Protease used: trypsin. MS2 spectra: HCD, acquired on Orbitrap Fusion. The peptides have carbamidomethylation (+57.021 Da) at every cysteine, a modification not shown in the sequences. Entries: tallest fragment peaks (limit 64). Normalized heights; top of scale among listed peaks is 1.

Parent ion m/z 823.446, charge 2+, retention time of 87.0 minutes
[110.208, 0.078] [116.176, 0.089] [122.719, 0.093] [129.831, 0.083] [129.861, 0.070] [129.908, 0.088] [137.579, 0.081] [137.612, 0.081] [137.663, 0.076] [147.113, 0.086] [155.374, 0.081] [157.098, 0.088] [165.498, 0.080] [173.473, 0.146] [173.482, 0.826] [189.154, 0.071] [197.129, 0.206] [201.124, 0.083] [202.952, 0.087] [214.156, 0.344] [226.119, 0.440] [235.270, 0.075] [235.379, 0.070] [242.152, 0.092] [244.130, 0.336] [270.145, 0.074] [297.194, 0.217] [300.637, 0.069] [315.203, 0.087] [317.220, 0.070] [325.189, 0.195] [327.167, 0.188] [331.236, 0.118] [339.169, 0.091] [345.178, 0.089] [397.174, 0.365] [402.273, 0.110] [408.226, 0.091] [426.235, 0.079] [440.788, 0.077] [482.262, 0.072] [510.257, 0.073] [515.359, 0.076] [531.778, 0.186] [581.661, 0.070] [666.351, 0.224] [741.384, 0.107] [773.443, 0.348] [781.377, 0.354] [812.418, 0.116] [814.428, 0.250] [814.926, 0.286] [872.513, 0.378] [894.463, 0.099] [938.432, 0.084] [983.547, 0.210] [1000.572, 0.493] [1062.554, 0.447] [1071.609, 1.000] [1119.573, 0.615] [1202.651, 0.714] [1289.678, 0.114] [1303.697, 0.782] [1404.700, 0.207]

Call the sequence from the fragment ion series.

The precursor has m/z 823.446 and charge 2+, which gives a neutral mass of 1644.877 Da.

For the y series, read from the C-terminus and start from water plus a proton (19.018):
y1 147.113: +128.095 = K
y3 331.236: +184.123 = a gap that could be A + L/I
y4 402.273: +71.037 = A
y5 515.359: +113.086 = L/I
y7 773.443: +258.084 = a gap consistent with E + E
y8 872.513: +99.070 = V
y9 1000.572: +128.059 = Q
y10 1071.609: +71.037 = A
y11 1202.651: +131.042 = M
y12 1303.697: +101.046 = T
The last y ion falls 342.19 short of MH+, which corresponds to a gap that could be R + W

The b-ion series, read from the N-terminus, with a start of 1.007 (one proton):
b? 157.098: +156.091 = a gap that could be R, or G + V
b? 244.130: +87.032 = S

The complement of y 1303.697 lies 99.07 from b 244.130: V

Together the steps give <156.091>SVTMAQV<258.084>LA<184.123>K, with each open stretch written as its mass. Each L may be isoleucine.

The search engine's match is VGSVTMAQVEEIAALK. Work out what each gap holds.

Gap 156.091 -> VG (156.090)
Gap 258.084 -> EE (258.085)
Gap 184.123 -> AL (184.121)
The whole peptide comes to 1644.876 Da, against 1644.877 measured.

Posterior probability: 99%
Matched peaks: 1071.609 y10 | 1303.697 y12 | 1202.651 y11 | 1000.572 y9 | 226.119 b3-H2O | 872.513 y8 | 773.443 y7 | 244.130 b3 | 983.547 y9-NH3 | 325.189 b4-H2O | 331.236 y3 | 402.273 y4 | 345.178 internal-GSVT | 157.098 b2 | 147.113 y1 | 201.124 internal-VT | 426.235 b5-H2O | 515.359 y5